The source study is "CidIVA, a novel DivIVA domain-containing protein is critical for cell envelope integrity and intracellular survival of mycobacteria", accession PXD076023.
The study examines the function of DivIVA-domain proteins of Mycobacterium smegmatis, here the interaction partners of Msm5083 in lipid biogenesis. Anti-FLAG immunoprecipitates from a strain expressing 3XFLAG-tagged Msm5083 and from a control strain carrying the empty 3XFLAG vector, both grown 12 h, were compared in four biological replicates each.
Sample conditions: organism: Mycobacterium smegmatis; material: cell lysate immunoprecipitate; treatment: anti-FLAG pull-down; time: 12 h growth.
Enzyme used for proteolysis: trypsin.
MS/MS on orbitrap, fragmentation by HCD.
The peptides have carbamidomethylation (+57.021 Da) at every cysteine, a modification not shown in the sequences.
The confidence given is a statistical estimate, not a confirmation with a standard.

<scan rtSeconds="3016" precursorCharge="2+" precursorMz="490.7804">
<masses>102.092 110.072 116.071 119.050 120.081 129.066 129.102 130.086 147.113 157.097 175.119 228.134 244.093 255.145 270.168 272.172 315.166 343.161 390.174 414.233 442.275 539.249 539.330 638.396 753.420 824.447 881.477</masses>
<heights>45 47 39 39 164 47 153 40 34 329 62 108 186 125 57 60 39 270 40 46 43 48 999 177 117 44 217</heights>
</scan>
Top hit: VGADVPGLPR
Match confidence: near certain
Other candidates: n/a
PTMs: none
Backbone bonds with an ion: 8 of 9
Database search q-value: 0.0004
Precursor neutral mass: 979.546 Da
Annotation: 175.119 -> y1; 272.172 -> y2; 442.275 -> y4; 539.330 -> y5; 270.168 -> y5^2; 638.396 -> y6; 753.420 -> y7; 881.477 -> y9; 157.097 -> b2; 228.134 -> b3; 343.161 -> b4; 255.145 -> y2-17; 129.102 -> a2; 315.166 -> a4; 129.066 -> internal-GA; 244.093 -> internal-GAD